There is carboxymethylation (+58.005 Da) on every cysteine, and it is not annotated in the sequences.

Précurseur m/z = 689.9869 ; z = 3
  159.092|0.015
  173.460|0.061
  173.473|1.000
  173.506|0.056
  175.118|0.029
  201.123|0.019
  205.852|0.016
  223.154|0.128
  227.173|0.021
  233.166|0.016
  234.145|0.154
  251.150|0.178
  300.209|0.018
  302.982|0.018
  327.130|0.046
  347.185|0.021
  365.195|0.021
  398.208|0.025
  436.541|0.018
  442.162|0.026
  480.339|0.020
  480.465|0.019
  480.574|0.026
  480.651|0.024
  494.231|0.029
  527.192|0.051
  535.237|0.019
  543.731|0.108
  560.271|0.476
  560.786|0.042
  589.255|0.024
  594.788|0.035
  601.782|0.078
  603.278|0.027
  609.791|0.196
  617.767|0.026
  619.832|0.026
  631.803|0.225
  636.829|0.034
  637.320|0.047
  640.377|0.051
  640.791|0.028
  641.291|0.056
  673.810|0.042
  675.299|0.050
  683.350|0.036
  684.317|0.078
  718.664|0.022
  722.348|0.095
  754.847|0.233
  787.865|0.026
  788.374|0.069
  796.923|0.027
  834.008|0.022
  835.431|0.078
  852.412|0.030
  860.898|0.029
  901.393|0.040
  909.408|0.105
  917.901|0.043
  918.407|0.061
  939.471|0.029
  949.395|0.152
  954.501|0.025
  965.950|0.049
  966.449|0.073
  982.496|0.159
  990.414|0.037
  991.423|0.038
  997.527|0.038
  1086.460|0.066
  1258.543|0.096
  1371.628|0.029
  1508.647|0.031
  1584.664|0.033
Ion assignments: 234.145 [y2 +SK], 560.271 [y5 +PND], 675.299 [y6 +D], 788.374 [y7 +I], 949.395 [y8 +C], 1086.460 [y9 +H], 543.731 [y9++], 673.810 [y11++ +LF], 787.865 [y13++ +ID], 909.408 [y15++ +NE], 965.950 [y16++ +L], 251.150 [b2 +HL], 365.195 [b3 +N], 494.231 [b4 +E], 722.348 [b6 +ID], 835.431 [b7 +L], 982.496 [b8 +F], 640.791 [b10++ +HC], 754.847 [b12++ +ID], 917.901 [b15++ +PND], 347.185 [b3-H2O], 223.154 [a2], 954.501 [a8], 684.317 [prec-NH3+++], 327.130 [internal DPN], 527.192 [internal HCID], 918.407 [b15++ 13C], 966.449 [y16++ 13C]
What it could be:
- HLNEIDLFHCIDPNDSK 99%
Formula: C89H134N24O31S; Matched intensity: 48%; Bond coverage: 12 of 16; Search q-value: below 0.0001; Measured neutral mass: 2066.939 Da; Residues whose order the peaks leave open: I5-D6, P13-D15, S16-K17

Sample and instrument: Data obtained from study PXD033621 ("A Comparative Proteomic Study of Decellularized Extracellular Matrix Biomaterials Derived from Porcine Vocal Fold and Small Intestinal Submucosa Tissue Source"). The sample derives from Sus scrofa. Experimental condition: material: vocal fold; treatment: decellularized. Digested with trypsin. Spectrometer: Orbitrap Fusion.